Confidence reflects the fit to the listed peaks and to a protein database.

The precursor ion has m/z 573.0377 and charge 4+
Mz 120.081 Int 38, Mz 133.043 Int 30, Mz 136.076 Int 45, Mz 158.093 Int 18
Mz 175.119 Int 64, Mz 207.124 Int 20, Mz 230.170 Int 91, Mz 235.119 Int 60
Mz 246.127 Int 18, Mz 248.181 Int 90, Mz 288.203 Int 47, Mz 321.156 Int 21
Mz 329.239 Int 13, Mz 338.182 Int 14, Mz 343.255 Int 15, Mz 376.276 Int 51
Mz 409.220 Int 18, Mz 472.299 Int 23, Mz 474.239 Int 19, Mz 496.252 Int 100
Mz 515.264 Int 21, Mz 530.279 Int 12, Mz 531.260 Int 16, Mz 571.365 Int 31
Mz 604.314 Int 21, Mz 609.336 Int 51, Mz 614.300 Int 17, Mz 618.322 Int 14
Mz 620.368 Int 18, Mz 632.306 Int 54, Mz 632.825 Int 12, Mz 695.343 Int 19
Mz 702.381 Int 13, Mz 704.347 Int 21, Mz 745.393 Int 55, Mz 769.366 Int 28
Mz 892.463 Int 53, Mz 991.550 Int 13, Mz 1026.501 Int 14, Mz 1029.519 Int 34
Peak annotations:
ion	m/z
y(1) +R	175.12
y(2) +Y	338.18
y(3) +A	409.22
y(4) +S	496.25
y(5) +L	609.34
y(6) +C[+57.0215]	769.37
y(9) +SGL	1026.50
b(2) +[+229.1629]-ED	474.24
b(3) +G	531.26
b(4) +T	632.31
b(5) +I	745.39
b(6) +F	892.46
b(7) +H	1029.52
b(7)++	515.26
b(11)++	704.35
y(1)-NH3	158.09
y(2)-NH3	321.16
b(4)-H2O	614.30
b(11)-H2O++	695.34
a(4)	604.31
int(HP-CO)	207.12
int(HP)	235.12
imm. F	120.08
imm. C(cam)	133.04
imm. Y	136.08
cleaved tag	230.17
First choice: [+229.1629]-EDGTIFHPHSGLC[+57.0215]LSAYR
Est. probability: 99%
Not ruled out: none
Theoretical neutral mass: 2288.1211 Da; Precursor mass error: +0.3 ppm; Matched intensity: 72%; Protein match: Polypeptide N-acetylgalactosaminyltransferase 4 (GALNT4, Q8N4A0); Residues: 535-552; Precursor neutral mass: 2288.122 Da; Stretches of unproven order: E1-D2, P8-H9, S10-G11

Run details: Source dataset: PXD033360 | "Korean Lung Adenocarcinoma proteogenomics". The biological material was derived from Homo sapiens. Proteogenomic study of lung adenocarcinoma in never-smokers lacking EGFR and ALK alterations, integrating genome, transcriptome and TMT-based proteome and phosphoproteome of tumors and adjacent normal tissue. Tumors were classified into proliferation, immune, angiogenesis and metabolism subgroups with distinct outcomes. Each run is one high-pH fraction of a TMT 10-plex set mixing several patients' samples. The digestion used trypsin. Note that the data were acquired on Q Exactive with HCD fragmentation.